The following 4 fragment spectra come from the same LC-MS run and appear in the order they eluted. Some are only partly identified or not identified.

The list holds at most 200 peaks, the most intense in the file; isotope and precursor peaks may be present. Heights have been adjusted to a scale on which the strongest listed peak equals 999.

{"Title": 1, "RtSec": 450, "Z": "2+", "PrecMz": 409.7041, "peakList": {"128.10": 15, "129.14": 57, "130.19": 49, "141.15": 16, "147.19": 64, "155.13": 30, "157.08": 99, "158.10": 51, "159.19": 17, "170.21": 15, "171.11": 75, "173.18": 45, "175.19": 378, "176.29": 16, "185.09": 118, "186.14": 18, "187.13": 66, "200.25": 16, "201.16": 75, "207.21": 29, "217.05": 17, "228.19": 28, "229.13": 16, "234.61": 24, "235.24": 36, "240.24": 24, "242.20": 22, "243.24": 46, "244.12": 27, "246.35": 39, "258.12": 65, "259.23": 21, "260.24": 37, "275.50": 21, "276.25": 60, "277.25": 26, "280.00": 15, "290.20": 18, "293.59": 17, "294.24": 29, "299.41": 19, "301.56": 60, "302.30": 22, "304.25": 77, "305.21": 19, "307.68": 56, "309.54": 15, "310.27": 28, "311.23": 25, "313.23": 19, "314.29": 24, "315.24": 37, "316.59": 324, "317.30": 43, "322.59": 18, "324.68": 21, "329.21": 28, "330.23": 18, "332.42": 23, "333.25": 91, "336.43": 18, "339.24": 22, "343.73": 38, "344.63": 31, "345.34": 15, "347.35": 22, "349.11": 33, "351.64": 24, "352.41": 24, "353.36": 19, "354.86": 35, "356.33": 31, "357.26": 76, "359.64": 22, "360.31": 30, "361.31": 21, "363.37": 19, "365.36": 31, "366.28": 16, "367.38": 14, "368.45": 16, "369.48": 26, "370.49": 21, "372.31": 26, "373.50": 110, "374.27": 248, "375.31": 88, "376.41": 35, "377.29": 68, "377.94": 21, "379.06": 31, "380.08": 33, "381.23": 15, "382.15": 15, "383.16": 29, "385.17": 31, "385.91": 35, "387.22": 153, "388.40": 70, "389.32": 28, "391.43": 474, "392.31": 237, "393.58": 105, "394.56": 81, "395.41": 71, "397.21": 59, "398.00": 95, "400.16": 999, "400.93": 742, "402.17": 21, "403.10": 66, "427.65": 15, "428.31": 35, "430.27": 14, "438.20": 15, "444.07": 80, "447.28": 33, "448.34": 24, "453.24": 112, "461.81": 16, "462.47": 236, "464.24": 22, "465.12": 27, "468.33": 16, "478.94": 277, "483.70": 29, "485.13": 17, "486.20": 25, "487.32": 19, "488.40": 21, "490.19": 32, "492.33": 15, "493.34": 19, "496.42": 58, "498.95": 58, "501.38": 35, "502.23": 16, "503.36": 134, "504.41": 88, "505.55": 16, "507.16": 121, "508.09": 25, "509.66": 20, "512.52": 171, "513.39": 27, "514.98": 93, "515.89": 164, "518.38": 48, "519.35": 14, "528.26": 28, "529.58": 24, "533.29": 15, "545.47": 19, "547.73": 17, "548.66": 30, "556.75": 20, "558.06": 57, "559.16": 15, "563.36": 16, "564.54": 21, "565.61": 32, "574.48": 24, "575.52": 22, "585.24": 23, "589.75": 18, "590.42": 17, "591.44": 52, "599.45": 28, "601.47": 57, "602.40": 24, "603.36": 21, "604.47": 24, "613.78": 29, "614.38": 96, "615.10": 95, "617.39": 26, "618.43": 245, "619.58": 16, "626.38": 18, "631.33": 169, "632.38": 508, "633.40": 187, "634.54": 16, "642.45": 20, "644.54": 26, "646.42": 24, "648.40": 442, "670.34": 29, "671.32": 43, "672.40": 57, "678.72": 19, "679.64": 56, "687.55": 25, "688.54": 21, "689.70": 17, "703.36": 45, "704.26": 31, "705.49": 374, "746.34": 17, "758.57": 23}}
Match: no peptide assigned

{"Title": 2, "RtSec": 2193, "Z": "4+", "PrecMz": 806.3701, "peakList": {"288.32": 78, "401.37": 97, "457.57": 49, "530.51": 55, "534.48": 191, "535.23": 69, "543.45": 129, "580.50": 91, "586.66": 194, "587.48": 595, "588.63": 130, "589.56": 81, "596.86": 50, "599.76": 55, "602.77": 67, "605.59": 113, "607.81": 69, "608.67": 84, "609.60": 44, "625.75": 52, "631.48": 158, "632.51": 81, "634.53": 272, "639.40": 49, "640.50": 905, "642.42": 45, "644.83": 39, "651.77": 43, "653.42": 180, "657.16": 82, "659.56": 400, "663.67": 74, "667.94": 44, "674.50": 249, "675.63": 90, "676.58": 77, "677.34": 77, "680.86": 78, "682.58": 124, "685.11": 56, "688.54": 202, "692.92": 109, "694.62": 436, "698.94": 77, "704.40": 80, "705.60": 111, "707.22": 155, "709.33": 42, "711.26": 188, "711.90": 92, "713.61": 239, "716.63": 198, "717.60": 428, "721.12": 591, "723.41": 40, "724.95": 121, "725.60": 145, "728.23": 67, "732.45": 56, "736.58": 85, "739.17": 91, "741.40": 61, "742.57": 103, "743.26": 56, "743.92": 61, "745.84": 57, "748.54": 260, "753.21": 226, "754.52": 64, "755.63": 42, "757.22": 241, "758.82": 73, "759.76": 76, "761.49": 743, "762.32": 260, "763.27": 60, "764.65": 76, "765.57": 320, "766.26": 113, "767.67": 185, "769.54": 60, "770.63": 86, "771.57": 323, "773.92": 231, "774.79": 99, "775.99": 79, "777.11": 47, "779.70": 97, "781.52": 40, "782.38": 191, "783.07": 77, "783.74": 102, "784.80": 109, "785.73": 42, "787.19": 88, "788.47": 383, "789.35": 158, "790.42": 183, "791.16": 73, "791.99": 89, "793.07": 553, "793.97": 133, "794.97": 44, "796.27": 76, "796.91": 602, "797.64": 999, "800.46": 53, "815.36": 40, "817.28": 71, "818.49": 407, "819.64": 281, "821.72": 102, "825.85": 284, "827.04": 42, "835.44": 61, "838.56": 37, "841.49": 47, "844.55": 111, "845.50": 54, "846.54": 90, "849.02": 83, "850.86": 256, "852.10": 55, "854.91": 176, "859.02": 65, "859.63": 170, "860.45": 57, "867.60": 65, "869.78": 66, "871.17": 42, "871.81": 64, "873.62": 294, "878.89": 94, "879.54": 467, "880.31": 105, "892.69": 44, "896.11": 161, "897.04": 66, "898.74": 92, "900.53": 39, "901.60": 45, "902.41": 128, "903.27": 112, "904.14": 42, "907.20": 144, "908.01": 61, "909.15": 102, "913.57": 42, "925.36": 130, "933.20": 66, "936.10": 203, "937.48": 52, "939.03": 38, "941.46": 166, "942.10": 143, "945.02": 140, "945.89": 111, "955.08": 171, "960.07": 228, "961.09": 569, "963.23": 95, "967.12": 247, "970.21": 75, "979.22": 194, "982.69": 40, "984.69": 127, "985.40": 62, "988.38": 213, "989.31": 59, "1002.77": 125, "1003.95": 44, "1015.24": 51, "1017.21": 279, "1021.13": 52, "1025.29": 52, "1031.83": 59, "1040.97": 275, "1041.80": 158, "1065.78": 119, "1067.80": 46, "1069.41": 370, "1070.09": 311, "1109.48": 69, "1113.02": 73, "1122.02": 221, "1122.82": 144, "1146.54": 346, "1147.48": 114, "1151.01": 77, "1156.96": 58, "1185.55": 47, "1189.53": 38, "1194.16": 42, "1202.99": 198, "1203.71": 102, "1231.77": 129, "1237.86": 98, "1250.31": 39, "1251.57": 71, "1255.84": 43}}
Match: unassigned

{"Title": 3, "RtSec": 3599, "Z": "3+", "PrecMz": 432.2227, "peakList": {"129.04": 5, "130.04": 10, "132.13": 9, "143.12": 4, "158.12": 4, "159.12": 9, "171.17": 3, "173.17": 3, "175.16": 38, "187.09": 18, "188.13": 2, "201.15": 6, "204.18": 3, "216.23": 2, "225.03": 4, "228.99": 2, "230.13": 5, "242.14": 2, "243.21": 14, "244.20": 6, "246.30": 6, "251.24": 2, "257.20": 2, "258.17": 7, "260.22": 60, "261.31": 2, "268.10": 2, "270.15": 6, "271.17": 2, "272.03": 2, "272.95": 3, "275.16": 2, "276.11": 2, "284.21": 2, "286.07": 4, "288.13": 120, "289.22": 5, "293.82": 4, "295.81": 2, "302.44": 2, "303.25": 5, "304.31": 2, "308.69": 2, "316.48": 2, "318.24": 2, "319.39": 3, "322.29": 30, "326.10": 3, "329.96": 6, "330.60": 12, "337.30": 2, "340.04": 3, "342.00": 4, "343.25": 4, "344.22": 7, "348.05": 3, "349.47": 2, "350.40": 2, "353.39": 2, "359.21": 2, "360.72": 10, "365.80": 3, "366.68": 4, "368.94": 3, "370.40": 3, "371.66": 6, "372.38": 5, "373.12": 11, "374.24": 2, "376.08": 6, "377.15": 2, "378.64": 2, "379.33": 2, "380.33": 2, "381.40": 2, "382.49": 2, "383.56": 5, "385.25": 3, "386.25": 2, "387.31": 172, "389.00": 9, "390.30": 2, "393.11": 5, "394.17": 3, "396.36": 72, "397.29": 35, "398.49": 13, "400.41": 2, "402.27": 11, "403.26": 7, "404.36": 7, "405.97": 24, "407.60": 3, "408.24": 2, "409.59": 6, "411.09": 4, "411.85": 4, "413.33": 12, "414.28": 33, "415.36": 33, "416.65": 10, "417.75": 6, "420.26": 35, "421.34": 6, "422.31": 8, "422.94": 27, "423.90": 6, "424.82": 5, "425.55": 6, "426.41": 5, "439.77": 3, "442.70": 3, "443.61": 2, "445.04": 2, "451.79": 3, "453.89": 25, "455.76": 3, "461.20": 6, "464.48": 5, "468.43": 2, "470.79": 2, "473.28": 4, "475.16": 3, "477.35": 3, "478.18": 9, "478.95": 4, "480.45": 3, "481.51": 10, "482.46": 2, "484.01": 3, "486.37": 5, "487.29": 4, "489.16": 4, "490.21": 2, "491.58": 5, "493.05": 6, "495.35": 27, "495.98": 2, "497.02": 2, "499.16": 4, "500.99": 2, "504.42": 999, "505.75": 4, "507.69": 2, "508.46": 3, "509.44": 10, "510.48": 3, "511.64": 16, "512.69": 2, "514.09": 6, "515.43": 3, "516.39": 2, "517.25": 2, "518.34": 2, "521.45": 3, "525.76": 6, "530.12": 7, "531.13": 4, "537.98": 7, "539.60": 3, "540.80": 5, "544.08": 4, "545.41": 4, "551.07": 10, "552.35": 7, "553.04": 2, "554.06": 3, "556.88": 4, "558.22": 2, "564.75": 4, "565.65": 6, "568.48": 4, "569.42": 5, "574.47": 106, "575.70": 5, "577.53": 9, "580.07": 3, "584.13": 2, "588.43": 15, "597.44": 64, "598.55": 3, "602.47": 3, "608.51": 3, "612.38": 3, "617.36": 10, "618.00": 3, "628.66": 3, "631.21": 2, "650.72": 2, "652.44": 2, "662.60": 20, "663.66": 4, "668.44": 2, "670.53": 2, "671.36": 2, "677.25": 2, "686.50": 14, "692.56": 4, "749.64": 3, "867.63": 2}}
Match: TWTDAIREFR
Match probability: 0.98
Other contenders: -
PTMs: none
Mass error: -0.2 ppm
Bond coverage: 6 of 9
Assigned peaks: y(1) 175.16, y(2) 322.29, y(6)^2+ 396.36, y(7)^2+ 453.89, y(9)^2+ 597.44, b(7)^2+ 422.94, y(6)-18^2+ 387.31, y(8)-18^2+ 495.35, a(2) 260.22, b(2) or b(5)^2+ 288.13, y(8)^2+ or b(4) 504.42

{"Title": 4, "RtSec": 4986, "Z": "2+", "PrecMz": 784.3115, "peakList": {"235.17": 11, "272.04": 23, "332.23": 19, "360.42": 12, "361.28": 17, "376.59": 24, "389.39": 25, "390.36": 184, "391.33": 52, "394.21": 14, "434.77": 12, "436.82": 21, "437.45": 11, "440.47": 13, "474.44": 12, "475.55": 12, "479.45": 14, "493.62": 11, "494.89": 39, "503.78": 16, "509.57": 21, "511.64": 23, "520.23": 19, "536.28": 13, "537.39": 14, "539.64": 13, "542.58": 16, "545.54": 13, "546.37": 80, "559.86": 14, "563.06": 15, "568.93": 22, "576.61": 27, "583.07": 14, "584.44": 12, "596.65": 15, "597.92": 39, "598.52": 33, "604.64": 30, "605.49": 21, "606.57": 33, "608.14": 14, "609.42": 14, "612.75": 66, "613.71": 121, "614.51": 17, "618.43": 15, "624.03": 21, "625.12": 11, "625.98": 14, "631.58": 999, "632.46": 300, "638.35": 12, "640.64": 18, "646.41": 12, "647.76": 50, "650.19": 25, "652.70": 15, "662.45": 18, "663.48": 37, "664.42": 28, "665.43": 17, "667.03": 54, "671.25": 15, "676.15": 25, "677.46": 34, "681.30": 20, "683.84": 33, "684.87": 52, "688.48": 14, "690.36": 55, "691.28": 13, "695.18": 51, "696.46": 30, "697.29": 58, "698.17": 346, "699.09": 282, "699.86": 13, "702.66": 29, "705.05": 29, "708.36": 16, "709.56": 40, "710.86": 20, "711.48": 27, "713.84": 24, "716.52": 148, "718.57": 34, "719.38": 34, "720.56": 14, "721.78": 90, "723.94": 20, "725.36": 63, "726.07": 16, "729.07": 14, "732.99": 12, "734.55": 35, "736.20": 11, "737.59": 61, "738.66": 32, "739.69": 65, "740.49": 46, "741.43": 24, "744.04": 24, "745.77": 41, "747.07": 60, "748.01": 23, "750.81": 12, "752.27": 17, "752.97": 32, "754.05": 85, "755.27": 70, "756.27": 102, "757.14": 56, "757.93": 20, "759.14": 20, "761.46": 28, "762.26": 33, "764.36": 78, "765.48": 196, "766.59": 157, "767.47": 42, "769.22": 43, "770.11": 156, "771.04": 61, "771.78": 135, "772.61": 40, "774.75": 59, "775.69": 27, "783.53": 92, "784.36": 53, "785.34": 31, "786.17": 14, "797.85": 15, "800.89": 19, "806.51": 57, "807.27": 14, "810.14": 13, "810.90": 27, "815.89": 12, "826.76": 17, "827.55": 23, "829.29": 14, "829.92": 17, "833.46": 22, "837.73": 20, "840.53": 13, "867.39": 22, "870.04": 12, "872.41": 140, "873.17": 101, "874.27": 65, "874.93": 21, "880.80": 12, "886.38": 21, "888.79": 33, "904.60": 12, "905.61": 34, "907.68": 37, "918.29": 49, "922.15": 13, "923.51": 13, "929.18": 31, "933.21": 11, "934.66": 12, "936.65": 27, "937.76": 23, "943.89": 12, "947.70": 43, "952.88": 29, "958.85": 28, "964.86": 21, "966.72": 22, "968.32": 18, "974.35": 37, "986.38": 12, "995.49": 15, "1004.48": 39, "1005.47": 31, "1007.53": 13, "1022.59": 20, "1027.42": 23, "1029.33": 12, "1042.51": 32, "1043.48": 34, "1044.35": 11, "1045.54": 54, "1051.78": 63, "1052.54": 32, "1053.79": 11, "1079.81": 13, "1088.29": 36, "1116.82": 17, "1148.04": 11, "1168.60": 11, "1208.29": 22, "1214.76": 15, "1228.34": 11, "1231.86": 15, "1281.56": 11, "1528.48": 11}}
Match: unassigned

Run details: Species: Magallana gigas. Conditions of this sample: material: gill mitochondria. The digesting enzyme was trypsin. Ion dissociation was performed by CID. Expect fragment mass errors of up to 0.5 m/z.